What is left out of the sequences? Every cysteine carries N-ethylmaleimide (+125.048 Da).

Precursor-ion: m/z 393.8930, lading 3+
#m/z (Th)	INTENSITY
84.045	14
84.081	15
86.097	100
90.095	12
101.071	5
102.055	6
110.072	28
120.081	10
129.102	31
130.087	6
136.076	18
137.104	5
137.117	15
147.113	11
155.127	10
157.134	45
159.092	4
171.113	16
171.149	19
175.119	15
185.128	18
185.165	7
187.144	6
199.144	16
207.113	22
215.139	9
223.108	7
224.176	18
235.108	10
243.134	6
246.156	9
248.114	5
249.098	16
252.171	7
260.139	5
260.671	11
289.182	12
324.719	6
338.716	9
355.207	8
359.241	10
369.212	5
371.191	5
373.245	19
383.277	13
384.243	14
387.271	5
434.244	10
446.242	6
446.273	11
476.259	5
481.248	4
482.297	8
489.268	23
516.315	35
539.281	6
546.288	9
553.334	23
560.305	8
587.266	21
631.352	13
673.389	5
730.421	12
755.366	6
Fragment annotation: 84.05 (Q-NH3 immonium), 86.10 (L/I immonium), 101.07 (Q immonium), 110.07 (H immonium), 157.13 (a2), 175.12 (y1), 185.13 (b2), 246.16 (y2), 359.24 (y3), 434.24 (y8²⁺), 446.27 (y4), 489.27 (y9-H2O²⁺), 631.35 (y6), 730.42 (y7)
Proposed sequence: ALQHVNASLAR
Reliability: almost certain, 99%
Modified residues: none; Calculated mass: 1178.6520 Da; Matched intensity: 36%; Bond coverage: 8 of 10; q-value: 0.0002; Protein match: Rho GTPase-activating protein 92B (RhoGAP92B, Q9VDS5); Measured neutral mass: 1178.657 Da; Order not shown by the fragments: A1-L2, N6-A7

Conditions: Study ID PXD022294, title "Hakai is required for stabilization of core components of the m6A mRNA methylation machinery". The sample analysed here came from Drosophila melanogaster. Sample conditions: strain: S2R+; material: cells; silac mix: Hakai knockdown (heavy) vs lacZ control knockdown (light), forward. Protease for the digest: trypsin. Instrument: Q Exactive Plus (fragmentation by HCD).